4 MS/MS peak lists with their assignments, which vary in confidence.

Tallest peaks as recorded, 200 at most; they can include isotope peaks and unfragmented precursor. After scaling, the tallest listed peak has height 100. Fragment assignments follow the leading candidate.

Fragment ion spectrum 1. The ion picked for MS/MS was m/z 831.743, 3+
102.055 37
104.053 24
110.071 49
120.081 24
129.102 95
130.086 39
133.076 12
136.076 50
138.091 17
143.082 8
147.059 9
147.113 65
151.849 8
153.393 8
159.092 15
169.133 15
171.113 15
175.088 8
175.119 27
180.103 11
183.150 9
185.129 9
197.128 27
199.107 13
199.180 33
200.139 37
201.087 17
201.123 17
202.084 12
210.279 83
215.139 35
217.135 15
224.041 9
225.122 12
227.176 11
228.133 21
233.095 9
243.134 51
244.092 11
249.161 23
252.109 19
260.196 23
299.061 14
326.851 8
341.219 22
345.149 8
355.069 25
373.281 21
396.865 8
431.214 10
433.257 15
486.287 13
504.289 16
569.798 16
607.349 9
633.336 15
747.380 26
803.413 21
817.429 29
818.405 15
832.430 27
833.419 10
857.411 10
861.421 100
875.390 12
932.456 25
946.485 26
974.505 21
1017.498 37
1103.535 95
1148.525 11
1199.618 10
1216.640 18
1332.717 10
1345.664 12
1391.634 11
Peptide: no confident match
Neutral mass: 2492.207 Da

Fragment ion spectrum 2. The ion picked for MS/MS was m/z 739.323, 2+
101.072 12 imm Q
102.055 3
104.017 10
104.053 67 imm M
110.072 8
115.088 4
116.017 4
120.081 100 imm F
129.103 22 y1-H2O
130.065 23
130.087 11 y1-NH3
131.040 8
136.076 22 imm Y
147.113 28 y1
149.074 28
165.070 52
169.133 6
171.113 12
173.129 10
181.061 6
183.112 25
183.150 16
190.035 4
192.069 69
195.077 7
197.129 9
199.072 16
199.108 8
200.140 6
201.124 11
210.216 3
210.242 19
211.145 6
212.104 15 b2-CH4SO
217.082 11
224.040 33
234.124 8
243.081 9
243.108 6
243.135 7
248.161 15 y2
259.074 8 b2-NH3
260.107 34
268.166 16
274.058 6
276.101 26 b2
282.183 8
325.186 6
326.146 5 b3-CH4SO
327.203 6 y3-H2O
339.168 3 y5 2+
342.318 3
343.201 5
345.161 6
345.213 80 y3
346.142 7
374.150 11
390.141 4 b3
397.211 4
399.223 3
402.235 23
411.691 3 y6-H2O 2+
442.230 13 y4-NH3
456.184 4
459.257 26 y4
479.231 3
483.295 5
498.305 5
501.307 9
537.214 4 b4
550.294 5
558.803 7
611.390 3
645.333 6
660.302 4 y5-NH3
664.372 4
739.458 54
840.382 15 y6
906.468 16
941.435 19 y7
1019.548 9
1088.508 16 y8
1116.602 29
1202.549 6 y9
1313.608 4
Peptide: M(+15.99)QNFTYW(+31.99)NPTK
Match probability: 85%
Alternative assignments: other (prob. 15%)
Elemental formula: C66H92N16O21S
Protein match: Probable NADH-dependent butanol dehydrogenase 1 (yugJ, O05239)
Taxon: Bacillus subtilis
Neutral mass: 1476.631 Da

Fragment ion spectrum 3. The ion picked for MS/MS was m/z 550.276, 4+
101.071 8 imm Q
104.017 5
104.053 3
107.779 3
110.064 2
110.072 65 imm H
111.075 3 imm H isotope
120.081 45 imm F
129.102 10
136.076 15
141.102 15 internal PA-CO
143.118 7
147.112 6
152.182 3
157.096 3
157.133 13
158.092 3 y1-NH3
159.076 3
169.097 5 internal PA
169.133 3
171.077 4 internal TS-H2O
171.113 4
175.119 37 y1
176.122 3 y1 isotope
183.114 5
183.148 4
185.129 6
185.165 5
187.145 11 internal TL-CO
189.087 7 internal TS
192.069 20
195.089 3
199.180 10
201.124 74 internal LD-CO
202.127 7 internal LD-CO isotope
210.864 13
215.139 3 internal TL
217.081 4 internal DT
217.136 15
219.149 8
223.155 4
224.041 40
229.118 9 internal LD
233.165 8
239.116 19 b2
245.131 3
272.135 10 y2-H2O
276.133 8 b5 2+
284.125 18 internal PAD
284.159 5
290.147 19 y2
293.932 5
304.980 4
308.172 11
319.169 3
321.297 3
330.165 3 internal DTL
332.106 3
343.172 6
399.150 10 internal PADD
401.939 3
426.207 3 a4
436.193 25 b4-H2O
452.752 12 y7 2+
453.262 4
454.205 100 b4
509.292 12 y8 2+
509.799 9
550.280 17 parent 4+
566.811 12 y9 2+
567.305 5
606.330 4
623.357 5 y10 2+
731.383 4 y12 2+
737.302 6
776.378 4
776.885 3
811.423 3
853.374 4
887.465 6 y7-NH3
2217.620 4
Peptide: HTSQPADDTLDIPTFLRN(+0.98)R
Match probability: 99%
Elemental formula: C94H148N28O33
Protein match: Cell division protein FtsZ (ftsZ, P17865)
Taxon: Bacillus subtilis
Neutral mass: 2197.075 Da

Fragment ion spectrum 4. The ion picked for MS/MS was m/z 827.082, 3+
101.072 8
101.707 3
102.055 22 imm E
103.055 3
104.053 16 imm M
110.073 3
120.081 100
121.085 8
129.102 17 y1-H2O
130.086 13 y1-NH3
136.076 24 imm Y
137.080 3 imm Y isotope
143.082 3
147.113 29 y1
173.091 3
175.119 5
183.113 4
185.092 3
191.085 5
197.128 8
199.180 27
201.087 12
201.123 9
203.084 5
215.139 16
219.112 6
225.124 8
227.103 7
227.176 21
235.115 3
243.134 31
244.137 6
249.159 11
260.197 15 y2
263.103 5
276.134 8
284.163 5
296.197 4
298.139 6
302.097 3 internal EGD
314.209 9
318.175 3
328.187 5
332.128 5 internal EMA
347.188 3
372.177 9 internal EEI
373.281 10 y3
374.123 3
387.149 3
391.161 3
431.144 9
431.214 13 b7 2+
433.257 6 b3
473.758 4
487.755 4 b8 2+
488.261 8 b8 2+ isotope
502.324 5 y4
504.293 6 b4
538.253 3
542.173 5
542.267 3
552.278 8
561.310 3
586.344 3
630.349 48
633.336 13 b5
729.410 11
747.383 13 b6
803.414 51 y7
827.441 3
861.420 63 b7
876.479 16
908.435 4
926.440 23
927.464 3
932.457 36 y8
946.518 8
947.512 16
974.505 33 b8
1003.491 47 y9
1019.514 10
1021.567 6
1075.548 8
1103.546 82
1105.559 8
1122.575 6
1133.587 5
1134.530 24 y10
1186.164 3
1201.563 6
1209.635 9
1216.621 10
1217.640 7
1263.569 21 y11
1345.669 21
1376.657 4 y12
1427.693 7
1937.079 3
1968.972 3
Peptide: RYLAENNIKIEMAEGDEEILK via the M+1 peak
Match probability: 90%
Elemental formula: C107H176N28O37S
Protein match: 6-phospho-beta-glucosidase (V9XM14)
Taxon: Bacillus subtilis
Neutral mass: 2478.224 Da (M+1 peak)

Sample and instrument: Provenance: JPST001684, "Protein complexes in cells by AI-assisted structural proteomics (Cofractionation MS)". Organism(s): Bacillus subtilis subsp. subtilis str. 168. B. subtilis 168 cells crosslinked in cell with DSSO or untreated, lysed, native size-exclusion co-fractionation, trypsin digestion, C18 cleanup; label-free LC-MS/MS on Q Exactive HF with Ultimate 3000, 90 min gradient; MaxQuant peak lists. Cleavage enzyme: trypsin.